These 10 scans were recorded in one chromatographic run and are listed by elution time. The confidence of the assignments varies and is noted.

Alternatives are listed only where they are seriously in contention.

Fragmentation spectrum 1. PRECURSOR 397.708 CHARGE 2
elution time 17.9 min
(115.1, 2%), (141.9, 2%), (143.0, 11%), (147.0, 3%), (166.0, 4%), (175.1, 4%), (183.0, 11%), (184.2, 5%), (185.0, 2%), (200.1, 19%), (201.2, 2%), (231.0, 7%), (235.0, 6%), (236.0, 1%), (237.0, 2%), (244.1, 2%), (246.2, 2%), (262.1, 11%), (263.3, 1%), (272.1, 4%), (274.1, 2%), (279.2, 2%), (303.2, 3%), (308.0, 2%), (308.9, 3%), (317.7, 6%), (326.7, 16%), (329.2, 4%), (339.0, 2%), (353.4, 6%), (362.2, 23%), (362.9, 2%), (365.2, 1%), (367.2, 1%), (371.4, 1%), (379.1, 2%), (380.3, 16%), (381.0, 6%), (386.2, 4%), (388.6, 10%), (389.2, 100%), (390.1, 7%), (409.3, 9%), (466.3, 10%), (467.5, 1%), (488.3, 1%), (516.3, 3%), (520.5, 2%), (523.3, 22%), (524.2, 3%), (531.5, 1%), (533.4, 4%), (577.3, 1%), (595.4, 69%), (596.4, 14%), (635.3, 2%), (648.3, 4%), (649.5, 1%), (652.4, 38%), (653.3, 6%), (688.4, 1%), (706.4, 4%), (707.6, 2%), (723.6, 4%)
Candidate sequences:
1) AQEYGVK (confidence 95%)
What each peak is:
(115.1, 2%) n/a, (141.9, 2%) n/a, (143.0, 11%) n/a, (147.0, 3%) y1+, (166.0, 4%) n/a, (175.1, 4%) n/a, (183.0, 11%) b2-NH3+, (184.2, 5%) n/a, (185.0, 2%) n/a, (200.1, 19%) b2+, (201.2, 2%) n/a, (231.0, 7%) n/a, (235.0, 6%) n/a, (236.0, 1%) n/a, (237.0, 2%) n/a, (244.1, 2%) n/a, (246.2, 2%) y2+, (262.1, 11%) n/a, (263.3, 1%) n/a, (272.1, 4%) n/a, (274.1, 2%) n/a, (279.2, 2%) n/a, (303.2, 3%) y3+, (308.0, 2%) n/a, (308.9, 3%) n/a, (317.7, 6%) n/a, (326.7, 16%) n/a, (329.2, 4%) b3+, (339.0, 2%) n/a, (353.4, 6%) n/a, (362.2, 23%) y6++, (362.9, 2%) n/a, (365.2, 1%) n/a, (367.2, 1%) n/a, (371.4, 1%) n/a, (379.1, 2%) n/a, (380.3, 16%) n/a, (381.0, 6%) n/a, (386.2, 4%) n/a, (388.6, 10%) parent-H2O++, (389.2, 100%) n/a, (390.1, 7%) n/a, (409.3, 9%) n/a, (466.3, 10%) y4+, (467.5, 1%) y4+ isotope, (488.3, 1%) n/a, (516.3, 3%) n/a, (520.5, 2%) n/a, (523.3, 22%) n/a, (524.2, 3%) n/a, (531.5, 1%) n/a, (533.4, 4%) n/a, (577.3, 1%) n/a, (595.4, 69%) y5+, (596.4, 14%) y5+ isotope, (635.3, 2%) n/a, (648.3, 4%) b6+, (649.5, 1%) b6+ isotope, (652.4, 38%) n/a, (653.3, 6%) n/a, (688.4, 1%) n/a, (706.4, 4%) y6-NH3+, (707.6, 2%) y6-NH3+ isotope, (723.6, 4%) n/a

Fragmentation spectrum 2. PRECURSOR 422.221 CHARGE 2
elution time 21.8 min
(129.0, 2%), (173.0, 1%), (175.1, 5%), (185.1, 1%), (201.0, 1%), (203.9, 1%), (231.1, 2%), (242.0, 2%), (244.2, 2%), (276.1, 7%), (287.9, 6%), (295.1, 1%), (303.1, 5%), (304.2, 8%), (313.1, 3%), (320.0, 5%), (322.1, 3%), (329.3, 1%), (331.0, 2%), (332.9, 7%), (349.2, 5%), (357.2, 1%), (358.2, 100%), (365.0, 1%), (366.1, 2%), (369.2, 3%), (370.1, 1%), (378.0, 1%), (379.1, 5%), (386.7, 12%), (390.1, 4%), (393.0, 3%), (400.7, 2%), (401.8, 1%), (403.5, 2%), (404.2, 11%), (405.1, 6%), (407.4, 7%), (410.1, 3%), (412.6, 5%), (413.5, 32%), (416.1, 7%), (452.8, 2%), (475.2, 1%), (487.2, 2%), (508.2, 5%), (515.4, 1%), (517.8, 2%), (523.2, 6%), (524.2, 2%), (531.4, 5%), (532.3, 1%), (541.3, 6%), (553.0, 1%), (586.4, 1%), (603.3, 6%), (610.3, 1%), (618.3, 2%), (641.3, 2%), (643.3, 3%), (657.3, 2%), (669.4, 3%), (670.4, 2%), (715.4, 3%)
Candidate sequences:
1) AGPSDLQR (confidence 95%)
What each peak is:
(129.0, 2%) n/a, (173.0, 1%) n/a, (175.1, 5%) y1+, (185.1, 1%) n/a, (201.0, 1%) n/a, (203.9, 1%) n/a, (231.1, 2%) n/a, (242.0, 2%) n/a, (244.2, 2%) n/a, (276.1, 7%) n/a, (287.9, 6%) n/a, (295.1, 1%) n/a, (303.1, 5%) y2+, (304.2, 8%) n/a, (313.1, 3%) b4+, (320.0, 5%) n/a, (322.1, 3%) n/a, (329.3, 1%) n/a, (331.0, 2%) n/a, (332.9, 7%) n/a, (349.2, 5%) n/a, (357.2, 1%) n/a, (358.2, 100%) y6++, (365.0, 1%) n/a, (366.1, 2%) n/a, (369.2, 3%) n/a, (370.1, 1%) n/a, (378.0, 1%) n/a, (379.1, 5%) n/a, (386.7, 12%) y7++, (390.1, 4%) n/a, (393.0, 3%) n/a, (400.7, 2%) n/a, (401.8, 1%) n/a, (403.5, 2%) n/a, (404.2, 11%) n/a, (405.1, 6%) n/a, (407.4, 7%) n/a, (410.1, 3%) b5-H2O+, (412.6, 5%) n/a, (413.5, 32%) parent-H2O++, (416.1, 7%) n/a, (452.8, 2%) n/a, (475.2, 1%) n/a, (487.2, 2%) n/a, (508.2, 5%) n/a, (515.4, 1%) n/a, (517.8, 2%) n/a, (523.2, 6%) b6-H2O+, (524.2, 2%) b6-H2O+ isotope, (531.4, 5%) n/a, (532.3, 1%) n/a, (541.3, 6%) b6+, (553.0, 1%) n/a, (586.4, 1%) n/a, (603.3, 6%) n/a, (610.3, 1%) n/a, (618.3, 2%) y5+, (641.3, 2%) n/a, (643.3, 3%) n/a, (657.3, 2%) n/a, (669.4, 3%) b7+, (670.4, 2%) n/a, (715.4, 3%) y6+

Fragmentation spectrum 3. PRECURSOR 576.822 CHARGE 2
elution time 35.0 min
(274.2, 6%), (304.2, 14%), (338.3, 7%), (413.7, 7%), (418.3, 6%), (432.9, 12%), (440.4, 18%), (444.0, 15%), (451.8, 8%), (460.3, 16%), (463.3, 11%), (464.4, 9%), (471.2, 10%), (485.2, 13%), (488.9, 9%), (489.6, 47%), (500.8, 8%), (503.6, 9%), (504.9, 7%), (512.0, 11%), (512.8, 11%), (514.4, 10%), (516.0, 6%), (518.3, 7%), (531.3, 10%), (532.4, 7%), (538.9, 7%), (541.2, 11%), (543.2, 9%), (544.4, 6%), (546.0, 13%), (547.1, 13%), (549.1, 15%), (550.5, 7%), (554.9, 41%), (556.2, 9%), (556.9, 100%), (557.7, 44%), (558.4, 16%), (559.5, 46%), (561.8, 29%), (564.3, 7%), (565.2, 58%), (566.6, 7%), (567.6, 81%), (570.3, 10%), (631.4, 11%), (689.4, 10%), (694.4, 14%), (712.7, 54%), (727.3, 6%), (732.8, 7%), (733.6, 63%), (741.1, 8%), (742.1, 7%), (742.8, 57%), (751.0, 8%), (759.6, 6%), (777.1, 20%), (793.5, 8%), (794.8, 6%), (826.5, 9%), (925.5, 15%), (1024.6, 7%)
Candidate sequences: no reliable match

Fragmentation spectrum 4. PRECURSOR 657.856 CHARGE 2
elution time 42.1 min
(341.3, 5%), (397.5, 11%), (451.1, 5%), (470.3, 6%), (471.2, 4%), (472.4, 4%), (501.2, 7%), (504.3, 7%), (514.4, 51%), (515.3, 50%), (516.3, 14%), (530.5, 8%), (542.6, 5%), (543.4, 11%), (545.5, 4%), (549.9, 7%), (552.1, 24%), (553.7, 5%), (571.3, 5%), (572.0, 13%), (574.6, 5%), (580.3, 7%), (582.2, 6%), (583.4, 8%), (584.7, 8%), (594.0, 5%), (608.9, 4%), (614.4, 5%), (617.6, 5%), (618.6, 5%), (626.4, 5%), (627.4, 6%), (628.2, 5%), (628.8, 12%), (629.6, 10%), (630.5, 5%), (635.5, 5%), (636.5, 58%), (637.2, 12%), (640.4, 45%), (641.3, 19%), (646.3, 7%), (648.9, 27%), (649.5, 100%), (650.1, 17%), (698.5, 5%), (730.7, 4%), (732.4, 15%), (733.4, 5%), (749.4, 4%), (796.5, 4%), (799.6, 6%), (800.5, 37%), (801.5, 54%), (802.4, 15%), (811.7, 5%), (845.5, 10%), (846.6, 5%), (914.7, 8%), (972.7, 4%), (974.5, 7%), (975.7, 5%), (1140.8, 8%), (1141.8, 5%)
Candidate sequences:
1) VLQELDLNSGAR (confidence 80%)
What each peak is:
(341.3, 5%) b3+, (397.5, 11%) n/a, (451.1, 5%) n/a, (470.3, 6%) b4+, (471.2, 4%) n/a, (472.4, 4%) n/a, (501.2, 7%) n/a, (504.3, 7%) y5+, (514.4, 51%) n/a, (515.3, 50%) n/a, (516.3, 14%) n/a, (530.5, 8%) n/a, (542.6, 5%) n/a, (543.4, 11%) n/a, (545.5, 4%) n/a, (549.9, 7%) n/a, (552.1, 24%) y10++, (553.7, 5%) n/a, (571.3, 5%) n/a, (572.0, 13%) n/a, (574.6, 5%) n/a, (580.3, 7%) n/a, (582.2, 6%) n/a, (583.4, 8%) b5+, (584.7, 8%) n/a, (594.0, 5%) n/a, (608.9, 4%) n/a, (614.4, 5%) n/a, (617.6, 5%) n/a, (618.6, 5%) n/a, (626.4, 5%) n/a, (627.4, 6%) n/a, (628.2, 5%) n/a, (628.8, 12%) n/a, (629.6, 10%) n/a, (630.5, 5%) n/a, (635.5, 5%) n/a, (636.5, 58%) n/a, (637.2, 12%) n/a, (640.4, 45%) n/a, (641.3, 19%) n/a, (646.3, 7%) n/a, (648.9, 27%) parent-H2O++, (649.5, 100%) n/a, (650.1, 17%) n/a, (698.5, 5%) b6+, (730.7, 4%) n/a, (732.4, 15%) y7+, (733.4, 5%) y7+ isotope, (749.4, 4%) n/a, (796.5, 4%) n/a, (799.6, 6%) n/a, (800.5, 37%) n/a, (801.5, 54%) n/a, (802.4, 15%) n/a, (811.7, 5%) b7+, (845.5, 10%) y8+, (846.6, 5%) y8+ isotope, (914.7, 8%) n/a, (972.7, 4%) n/a, (974.5, 7%) y9+, (975.7, 5%) y9+ isotope, (1140.8, 8%) b11+, (1141.8, 5%) b11+ isotope

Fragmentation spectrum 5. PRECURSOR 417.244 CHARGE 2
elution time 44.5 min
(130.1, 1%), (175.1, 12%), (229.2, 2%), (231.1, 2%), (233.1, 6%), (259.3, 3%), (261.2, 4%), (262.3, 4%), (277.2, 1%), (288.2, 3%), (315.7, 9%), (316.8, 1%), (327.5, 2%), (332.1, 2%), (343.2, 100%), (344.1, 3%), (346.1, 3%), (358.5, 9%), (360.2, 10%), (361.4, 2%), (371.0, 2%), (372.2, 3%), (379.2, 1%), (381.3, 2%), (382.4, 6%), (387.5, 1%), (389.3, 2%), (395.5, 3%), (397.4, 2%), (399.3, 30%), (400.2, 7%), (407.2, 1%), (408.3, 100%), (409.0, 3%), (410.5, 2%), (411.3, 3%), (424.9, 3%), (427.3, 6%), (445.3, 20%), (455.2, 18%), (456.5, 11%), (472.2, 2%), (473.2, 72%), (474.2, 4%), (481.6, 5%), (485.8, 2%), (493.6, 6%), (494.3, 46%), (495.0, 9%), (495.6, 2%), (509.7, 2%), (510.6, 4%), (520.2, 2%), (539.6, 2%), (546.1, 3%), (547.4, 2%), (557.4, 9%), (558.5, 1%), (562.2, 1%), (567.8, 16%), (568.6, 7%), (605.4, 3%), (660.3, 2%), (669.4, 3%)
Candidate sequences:
1) EFTLPVK (confidence 35%)
What each peak is:
(130.1, 1%) n/a, (175.1, 12%) n/a, (229.2, 2%) n/a, (231.1, 2%) n/a, (233.1, 6%) n/a, (259.3, 3%) b2-H2O+, (261.2, 4%) n/a, (262.3, 4%) n/a, (277.2, 1%) n/a, (288.2, 3%) n/a, (315.7, 9%) n/a, (316.8, 1%) n/a, (327.5, 2%) n/a, (332.1, 2%) n/a, (343.2, 100%) y3+, (344.1, 3%) n/a, (346.1, 3%) n/a, (358.5, 9%) n/a, (360.2, 10%) b3-H2O+, (361.4, 2%) n/a, (371.0, 2%) n/a, (372.2, 3%) n/a, (379.2, 1%) n/a, (381.3, 2%) n/a, (382.4, 6%) n/a, (387.5, 1%) n/a, (389.3, 2%) n/a, (395.5, 3%) n/a, (397.4, 2%) n/a, (399.3, 30%) n/a, (400.2, 7%) n/a, (407.2, 1%) n/a, (408.3, 100%) parent-H2O++, (409.0, 3%) n/a, (410.5, 2%) n/a, (411.3, 3%) n/a, (424.9, 3%) n/a, (427.3, 6%) n/a, (445.3, 20%) n/a, (455.2, 18%) n/a, (456.5, 11%) y4+, (472.2, 2%) n/a, (473.2, 72%) b4-H2O+, (474.2, 4%) b4-H2O+ isotope, (481.6, 5%) n/a, (485.8, 2%) n/a, (493.6, 6%) n/a, (494.3, 46%) n/a, (495.0, 9%) n/a, (495.6, 2%) n/a, (509.7, 2%) n/a, (510.6, 4%) n/a, (520.2, 2%) n/a, (539.6, 2%) n/a, (546.1, 3%) n/a, (547.4, 2%) n/a, (557.4, 9%) y5+, (558.5, 1%) y5+ isotope, (562.2, 1%) n/a, (567.8, 16%) n/a, (568.6, 7%) n/a, (605.4, 3%) n/a, (660.3, 2%) n/a, (669.4, 3%) b6-H2O+

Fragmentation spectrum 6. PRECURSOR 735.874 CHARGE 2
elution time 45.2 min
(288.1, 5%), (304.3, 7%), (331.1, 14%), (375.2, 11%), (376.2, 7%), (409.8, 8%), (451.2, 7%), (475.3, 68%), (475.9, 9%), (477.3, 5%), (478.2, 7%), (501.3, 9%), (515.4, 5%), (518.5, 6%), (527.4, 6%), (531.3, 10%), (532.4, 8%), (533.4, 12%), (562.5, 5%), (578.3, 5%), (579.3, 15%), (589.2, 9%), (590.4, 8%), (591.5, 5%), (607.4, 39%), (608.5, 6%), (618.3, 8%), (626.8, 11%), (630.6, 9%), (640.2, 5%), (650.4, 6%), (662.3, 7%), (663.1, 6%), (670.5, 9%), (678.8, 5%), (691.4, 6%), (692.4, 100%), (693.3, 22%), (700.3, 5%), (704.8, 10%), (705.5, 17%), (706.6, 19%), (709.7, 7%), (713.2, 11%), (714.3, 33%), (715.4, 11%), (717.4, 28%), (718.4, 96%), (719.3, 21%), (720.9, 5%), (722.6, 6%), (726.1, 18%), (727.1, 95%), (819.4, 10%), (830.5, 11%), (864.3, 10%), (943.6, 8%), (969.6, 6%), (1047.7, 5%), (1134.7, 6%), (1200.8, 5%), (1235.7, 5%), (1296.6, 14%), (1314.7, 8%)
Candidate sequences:
1) FATSDLNDLYRR (confidence 98%)
What each peak is:
(288.1, 5%) n/a, (304.3, 7%) n/a, (331.1, 14%) y2+, (375.2, 11%) n/a, (376.2, 7%) n/a, (409.8, 8%) y6-H2O++, (451.2, 7%) n/a, (475.3, 68%) y7++, (475.9, 9%) n/a, (477.3, 5%) y3-NH3+, (478.2, 7%) n/a, (501.3, 9%) n/a, (515.4, 5%) n/a, (518.5, 6%) n/a, (527.4, 6%) n/a, (531.3, 10%) n/a, (532.4, 8%) n/a, (533.4, 12%) n/a, (562.5, 5%) n/a, (578.3, 5%) n/a, (579.3, 15%) n/a, (589.2, 9%) y4-H2O+, (590.4, 8%) n/a, (591.5, 5%) n/a, (607.4, 39%) y4+, (608.5, 6%) y4+ isotope, (618.3, 8%) n/a, (626.8, 11%) y10++, (630.6, 9%) n/a, (640.2, 5%) n/a, (650.4, 6%) n/a, (662.3, 7%) y11++, (663.1, 6%) n/a, (670.5, 9%) n/a, (678.8, 5%) n/a, (691.4, 6%) n/a, (692.4, 100%) n/a, (693.3, 22%) n/a, (700.3, 5%) n/a, (704.8, 10%) n/a, (705.5, 17%) n/a, (706.6, 19%) n/a, (709.7, 7%) n/a, (713.2, 11%) n/a, (714.3, 33%) n/a, (715.4, 11%) n/a, (717.4, 28%) n/a, (718.4, 96%) n/a, (719.3, 21%) n/a, (720.9, 5%) n/a, (722.6, 6%) y5+, (726.1, 18%) n/a, (727.1, 95%) parent-H2O++, (819.4, 10%) y6-NH3+, (830.5, 11%) n/a, (864.3, 10%) b8+, (943.6, 8%) n/a, (969.6, 6%) n/a, (1047.7, 5%) n/a, (1134.7, 6%) n/a, (1200.8, 5%) n/a, (1235.7, 5%) n/a, (1296.6, 14%) b11+, (1314.7, 8%) n/a

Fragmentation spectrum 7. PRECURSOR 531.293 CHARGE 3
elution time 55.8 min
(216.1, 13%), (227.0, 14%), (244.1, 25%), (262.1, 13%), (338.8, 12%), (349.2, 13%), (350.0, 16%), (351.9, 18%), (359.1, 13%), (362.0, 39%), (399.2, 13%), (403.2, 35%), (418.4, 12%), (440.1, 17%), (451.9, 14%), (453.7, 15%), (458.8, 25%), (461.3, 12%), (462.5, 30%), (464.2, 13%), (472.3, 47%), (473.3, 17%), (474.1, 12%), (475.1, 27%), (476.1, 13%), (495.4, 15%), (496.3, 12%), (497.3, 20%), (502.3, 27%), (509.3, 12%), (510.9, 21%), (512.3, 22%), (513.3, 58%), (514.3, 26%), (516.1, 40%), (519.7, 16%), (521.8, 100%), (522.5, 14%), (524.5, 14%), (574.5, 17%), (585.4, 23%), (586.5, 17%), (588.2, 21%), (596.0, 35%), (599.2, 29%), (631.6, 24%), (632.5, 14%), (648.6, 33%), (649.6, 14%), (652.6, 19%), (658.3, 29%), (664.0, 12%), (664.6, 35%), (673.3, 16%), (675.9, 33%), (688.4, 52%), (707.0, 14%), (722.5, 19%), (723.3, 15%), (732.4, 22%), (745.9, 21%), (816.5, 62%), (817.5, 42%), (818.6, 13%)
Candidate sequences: no confident match

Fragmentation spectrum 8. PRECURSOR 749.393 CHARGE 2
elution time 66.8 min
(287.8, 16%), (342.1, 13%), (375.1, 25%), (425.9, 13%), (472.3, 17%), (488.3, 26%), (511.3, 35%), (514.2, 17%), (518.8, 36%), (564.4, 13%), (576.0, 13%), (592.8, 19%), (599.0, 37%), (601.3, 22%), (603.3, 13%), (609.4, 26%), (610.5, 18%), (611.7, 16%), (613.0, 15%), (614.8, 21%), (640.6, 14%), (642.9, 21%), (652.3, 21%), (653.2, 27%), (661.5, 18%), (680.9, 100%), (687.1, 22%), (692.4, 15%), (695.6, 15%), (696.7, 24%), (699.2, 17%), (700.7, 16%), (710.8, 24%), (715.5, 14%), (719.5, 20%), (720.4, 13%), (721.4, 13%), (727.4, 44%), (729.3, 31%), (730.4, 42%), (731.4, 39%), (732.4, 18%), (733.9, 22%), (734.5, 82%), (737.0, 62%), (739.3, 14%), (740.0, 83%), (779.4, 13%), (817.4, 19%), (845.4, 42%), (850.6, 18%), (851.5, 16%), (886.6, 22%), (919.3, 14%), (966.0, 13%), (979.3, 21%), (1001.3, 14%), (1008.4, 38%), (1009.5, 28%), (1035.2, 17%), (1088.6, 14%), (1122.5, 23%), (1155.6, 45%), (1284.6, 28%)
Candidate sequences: no confident match

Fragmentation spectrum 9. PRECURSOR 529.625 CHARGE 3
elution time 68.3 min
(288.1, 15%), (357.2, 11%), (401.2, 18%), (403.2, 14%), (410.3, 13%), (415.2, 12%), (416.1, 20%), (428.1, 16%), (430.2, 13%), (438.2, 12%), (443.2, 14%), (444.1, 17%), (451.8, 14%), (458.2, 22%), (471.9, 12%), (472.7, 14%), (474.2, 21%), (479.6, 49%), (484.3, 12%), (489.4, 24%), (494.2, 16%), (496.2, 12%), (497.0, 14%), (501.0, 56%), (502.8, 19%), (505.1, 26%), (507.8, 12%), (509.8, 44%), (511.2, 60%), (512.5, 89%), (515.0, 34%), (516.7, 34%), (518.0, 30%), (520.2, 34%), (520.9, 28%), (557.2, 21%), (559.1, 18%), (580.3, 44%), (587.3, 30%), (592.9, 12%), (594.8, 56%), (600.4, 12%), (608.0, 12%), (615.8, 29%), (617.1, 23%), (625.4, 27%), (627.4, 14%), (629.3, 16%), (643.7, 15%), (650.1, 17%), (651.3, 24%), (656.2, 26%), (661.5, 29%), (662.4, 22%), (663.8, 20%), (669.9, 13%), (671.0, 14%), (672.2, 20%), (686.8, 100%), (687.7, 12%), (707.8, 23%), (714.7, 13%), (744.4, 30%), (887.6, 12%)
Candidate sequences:
1) TAAEKWEAIIADIR (confidence 95%)
What each peak is:
(288.1, 15%) y2+, (357.2, 11%) n/a, (401.2, 18%) n/a, (403.2, 14%) y3+, (410.3, 13%) n/a, (415.2, 12%) n/a, (416.1, 20%) n/a, (428.1, 16%) n/a, (430.2, 13%) n/a, (438.2, 12%) n/a, (443.2, 14%) n/a, (444.1, 17%) b8++, (451.8, 14%) n/a, (458.2, 22%) n/a, (471.9, 12%) n/a, (472.7, 14%) n/a, (474.2, 21%) y4+, (479.6, 49%) n/a, (484.3, 12%) b5-NH3+, (489.4, 24%) n/a, (494.2, 16%) n/a, (496.2, 12%) n/a, (497.0, 14%) n/a, (501.0, 56%) b9++, (502.8, 19%) n/a, (505.1, 26%) n/a, (507.8, 12%) n/a, (509.8, 44%) n/a, (511.2, 60%) n/a, (512.5, 89%) n/a, (515.0, 34%) n/a, (516.7, 34%) n/a, (518.0, 30%) n/a, (520.2, 34%) n/a, (520.9, 28%) n/a, (557.2, 21%) b10++, (559.1, 18%) n/a, (580.3, 44%) n/a, (587.3, 30%) y5+, (592.9, 12%) b11++, (594.8, 56%) n/a, (600.4, 12%) n/a, (608.0, 12%) y10++, (615.8, 29%) n/a, (617.1, 23%) n/a, (625.4, 27%) n/a, (627.4, 14%) n/a, (629.3, 16%) n/a, (643.7, 15%) n/a, (650.1, 17%) n/a, (651.3, 24%) n/a, (656.2, 26%) n/a, (661.5, 29%) n/a, (662.4, 22%) n/a, (663.8, 20%) n/a, (669.9, 13%) n/a, (671.0, 14%) n/a, (672.2, 20%) n/a, (686.8, 100%) n/a, (687.7, 12%) n/a, (707.8, 23%) y12++, (714.7, 13%) n/a, (744.4, 30%) n/a, (887.6, 12%) n/a

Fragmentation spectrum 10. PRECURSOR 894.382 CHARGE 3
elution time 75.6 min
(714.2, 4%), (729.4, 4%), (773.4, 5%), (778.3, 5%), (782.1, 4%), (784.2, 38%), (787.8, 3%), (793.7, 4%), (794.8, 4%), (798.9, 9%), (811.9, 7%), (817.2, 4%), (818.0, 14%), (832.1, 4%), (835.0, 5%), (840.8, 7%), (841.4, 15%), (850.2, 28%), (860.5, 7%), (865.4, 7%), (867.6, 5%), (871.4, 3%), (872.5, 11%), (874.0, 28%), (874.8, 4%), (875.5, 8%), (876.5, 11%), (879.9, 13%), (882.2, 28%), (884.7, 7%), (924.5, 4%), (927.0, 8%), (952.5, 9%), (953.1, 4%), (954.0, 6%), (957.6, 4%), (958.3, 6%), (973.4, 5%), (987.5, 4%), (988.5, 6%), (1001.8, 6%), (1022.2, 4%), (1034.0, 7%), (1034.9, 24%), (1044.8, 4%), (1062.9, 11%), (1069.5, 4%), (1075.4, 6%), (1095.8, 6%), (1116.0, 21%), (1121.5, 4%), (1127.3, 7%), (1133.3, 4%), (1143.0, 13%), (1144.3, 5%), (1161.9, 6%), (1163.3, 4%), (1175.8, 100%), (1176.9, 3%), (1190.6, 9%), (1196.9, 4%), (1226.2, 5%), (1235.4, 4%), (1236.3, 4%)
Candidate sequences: not identified

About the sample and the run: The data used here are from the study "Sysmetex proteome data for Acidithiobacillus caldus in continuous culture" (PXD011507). Organism(s): Acidithiobacillus caldus. Conditions of this sample: strain: DSM 8584; genome: GCF_000175575.2; setting: axenic continuous culture, 38 °C; medium: Mackintosh basal salt medium with 5 mM potassium tetrathionate, pH 2.0. Digestion of the proteins employed trypsin. The instrument in this experiment was LTQ Orbitrap Elite; ions were fragmented by CID. Fragment masses are of low resolution, good to about 0.5 m/z.